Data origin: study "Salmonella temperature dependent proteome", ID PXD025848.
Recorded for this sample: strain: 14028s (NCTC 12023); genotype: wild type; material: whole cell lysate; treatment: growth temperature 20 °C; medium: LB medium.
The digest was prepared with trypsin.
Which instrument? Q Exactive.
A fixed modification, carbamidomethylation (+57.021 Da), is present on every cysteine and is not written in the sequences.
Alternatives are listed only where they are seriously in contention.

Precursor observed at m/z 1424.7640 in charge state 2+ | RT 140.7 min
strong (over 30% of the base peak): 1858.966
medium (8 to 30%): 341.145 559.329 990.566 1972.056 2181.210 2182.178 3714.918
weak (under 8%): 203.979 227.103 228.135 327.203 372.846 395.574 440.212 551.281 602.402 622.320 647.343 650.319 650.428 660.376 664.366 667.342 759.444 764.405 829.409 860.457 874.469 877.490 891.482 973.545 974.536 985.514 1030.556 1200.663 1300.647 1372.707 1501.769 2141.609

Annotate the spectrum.
y5 559.33 | y6 660.38 | y7 759.44 | y8 874.47 | y9 973.55 | y10 1030.56 | y12 1200.66 | y14 1372.71 | y15 1501.77 | y18 1858.97 | y19 1972.06 | y21 2182.18 | b2 228.14 | b3 327.20 | b6 667.34 | b7 764.41 | b8 877.49 | b9 990.57 | b6-NH3 650.32 | b8-NH3 860.46 | int(PE) 227.10 | int(PEN) 341.15 | int(NVPE) 440.21 | int(PENPI) 551.28 | int(PENPII) 664.37

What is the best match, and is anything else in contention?
1. LNVPENPIIPFIEGDGIGVDVTPAMLK (99%)

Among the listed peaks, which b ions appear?
b2, b3, b6, b7, b8 and b9.